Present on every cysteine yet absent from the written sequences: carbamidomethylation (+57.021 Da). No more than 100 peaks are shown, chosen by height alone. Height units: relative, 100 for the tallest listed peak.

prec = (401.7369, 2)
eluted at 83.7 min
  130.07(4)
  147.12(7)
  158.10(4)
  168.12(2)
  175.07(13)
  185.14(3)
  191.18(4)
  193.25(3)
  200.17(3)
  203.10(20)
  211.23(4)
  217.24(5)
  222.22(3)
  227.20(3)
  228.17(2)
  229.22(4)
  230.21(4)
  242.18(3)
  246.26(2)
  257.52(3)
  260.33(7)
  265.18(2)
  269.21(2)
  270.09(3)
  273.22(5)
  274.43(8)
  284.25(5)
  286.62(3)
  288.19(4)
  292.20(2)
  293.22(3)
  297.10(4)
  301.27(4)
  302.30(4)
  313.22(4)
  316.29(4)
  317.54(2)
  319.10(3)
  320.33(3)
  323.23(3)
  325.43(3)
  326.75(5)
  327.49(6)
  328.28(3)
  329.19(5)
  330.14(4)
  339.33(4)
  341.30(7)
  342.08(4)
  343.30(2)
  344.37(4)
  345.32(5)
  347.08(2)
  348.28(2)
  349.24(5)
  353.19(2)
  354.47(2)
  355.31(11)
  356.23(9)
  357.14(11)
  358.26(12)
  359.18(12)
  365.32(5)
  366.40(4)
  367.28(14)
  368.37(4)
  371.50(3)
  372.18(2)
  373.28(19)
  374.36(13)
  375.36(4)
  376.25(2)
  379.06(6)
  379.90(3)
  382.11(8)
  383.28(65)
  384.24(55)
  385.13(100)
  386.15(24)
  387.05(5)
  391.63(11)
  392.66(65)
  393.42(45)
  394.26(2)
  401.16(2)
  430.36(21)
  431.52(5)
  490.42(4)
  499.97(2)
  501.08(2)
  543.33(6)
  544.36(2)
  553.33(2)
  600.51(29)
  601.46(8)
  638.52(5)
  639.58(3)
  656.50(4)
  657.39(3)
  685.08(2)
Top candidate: DSGLGLLK [99%]
Modified residues: none
Elemental formula: C35H63N9O12
Theoretical neutral mass: 801.4596 Da
Error: -0.5 ppm
Backbone bonds with an ion: 2 of 7
Source protein: Thioredoxin domain-containing protein (ACOF00016_LOCUS10283, A0A7S3L5T3)
Organism: Amphora coffeiformis
Residues whose order the peaks leave open: D1-S2, G3-L7
Explained peaks: 392.66 = prec-H2O 2+; 600.51 = y6; 430.36 = y4 or b5; 203.10 = b2; 373.28 = y3 or b4; 175.07 = a2; 355.31 = b4-H2O or y3-H2O; 601.46 = y6 iso1; 147.12 = y1; 656.50 = b7; 185.14 = b2-H2O

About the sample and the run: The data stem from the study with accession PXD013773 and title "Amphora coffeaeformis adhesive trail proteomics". The sample was taken from Amphora coffeiformis. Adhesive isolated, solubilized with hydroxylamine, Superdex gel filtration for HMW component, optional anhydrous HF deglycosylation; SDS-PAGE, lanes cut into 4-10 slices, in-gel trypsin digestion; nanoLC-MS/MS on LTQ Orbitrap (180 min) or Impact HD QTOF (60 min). Conditions of this sample: material: adhesive trail material. Peptides were generated by digestion with trypsin. Fragmentation: CID. MS2 resolution: low (0.5 m/z tolerance).